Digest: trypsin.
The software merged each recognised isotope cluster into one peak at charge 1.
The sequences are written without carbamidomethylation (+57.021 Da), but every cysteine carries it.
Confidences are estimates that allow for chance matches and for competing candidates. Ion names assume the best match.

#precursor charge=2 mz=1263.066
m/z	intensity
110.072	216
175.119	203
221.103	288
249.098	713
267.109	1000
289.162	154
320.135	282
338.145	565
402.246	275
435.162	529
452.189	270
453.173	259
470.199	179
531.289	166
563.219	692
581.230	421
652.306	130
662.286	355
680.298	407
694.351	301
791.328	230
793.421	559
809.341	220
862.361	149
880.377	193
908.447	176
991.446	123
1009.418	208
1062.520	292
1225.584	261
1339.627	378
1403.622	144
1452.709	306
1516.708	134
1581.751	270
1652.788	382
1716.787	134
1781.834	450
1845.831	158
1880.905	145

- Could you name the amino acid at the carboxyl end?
  Arginine [R].

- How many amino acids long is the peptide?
  It has 21 residues.

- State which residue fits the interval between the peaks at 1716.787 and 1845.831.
  The residue matching the gap of 129.044 is glutamate (E), residue mass 129.043.

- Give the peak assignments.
  175.119 (y1 +R), 289.162 (y2 +N), 402.246 (y3 +L), 531.289 (y4 +E), 694.351 (y5 +Y), 793.421 (y6 +V), 908.447 (y7 +D), 1403.622 (y11), 1516.708 (y12 +L), 1716.787 (y14 +AE), 1845.831 (y15 +E), 267.109 (b2 +EH), 338.145 (b3 +A), 453.173 (b4 +D), 581.230 (b5 +Q), 680.298 (b6 +V), 809.341 (b7 +E), 880.377 (b8 +A), 1009.418 (b9 +E), 1062.520 (y9-64), 1225.584 (y10-64), 1339.627 (y11-64), 1452.709 (y12-64), 1581.751 (y13-64), 1652.788 (y14-64), 1781.834 (y15-64), 1880.905 (y16-64), 249.098 (b2-18), 320.135 (b3-18), 435.162 (b4-18), 563.219 (b5-18), 662.286 (b6-18), 791.328 (b7-18), 862.361 (b8-18), 652.306 (a6), 452.189 (internal-HADQ), 110.072 (H immonium)

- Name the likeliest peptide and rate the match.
  - EHADQVEAELNYAM(ox)DVYELNR, near certain

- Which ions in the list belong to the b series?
  b2, b3, b4, b5, b6, b7, b8 and b9.

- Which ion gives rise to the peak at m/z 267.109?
  The m/z 267.109 peak is b2, meaning the first 2 residues (EH), charge 1+.

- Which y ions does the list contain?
  y1, y2, y3, y4, y5, y6, y7, y11, y12, y14 and y15.